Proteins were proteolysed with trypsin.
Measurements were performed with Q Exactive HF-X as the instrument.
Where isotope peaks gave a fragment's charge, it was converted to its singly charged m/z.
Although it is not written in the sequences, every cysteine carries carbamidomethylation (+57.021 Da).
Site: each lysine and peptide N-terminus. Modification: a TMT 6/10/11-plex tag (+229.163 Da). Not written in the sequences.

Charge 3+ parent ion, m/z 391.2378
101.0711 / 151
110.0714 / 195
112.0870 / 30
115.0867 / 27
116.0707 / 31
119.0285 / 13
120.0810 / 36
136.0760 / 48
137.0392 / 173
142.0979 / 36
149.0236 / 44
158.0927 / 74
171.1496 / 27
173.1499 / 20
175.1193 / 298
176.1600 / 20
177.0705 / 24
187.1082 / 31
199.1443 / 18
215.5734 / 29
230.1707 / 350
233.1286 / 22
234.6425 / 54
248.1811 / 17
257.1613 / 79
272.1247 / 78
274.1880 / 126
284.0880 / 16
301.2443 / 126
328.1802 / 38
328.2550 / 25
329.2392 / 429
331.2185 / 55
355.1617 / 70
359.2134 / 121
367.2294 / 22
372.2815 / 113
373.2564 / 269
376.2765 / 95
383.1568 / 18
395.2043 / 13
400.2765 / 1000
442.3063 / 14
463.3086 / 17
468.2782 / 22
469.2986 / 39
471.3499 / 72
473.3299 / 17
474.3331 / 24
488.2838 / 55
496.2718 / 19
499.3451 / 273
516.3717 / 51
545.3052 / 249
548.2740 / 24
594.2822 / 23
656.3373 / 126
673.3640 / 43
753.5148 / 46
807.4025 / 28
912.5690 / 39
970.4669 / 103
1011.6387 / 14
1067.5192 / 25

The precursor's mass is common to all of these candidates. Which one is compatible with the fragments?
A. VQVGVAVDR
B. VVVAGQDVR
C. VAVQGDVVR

C; VAVQGDVVR.

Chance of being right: 99%
Peaks accounted for: 101.0711: immonium Q | 112.0870: immonium R-17 | 158.0927: y1-17 | 171.1496: int(VV-28) | 175.1193: y1 | 199.1443: int(VV) | 230.1707: intact tag | 257.1613: y2-17 | 272.1247: int(GDV) | 274.1880: y2 | 301.2443: a1 | 328.1802: y6-18^2 | 329.2392: b1 | 372.2815: a2 | 373.2564: y3 | 400.2765: b2 | 471.3499: a3 | 488.2838: y4 | 499.3451: b3 | 545.3052: y5 | 656.3373: y6-17 | 673.3640: y6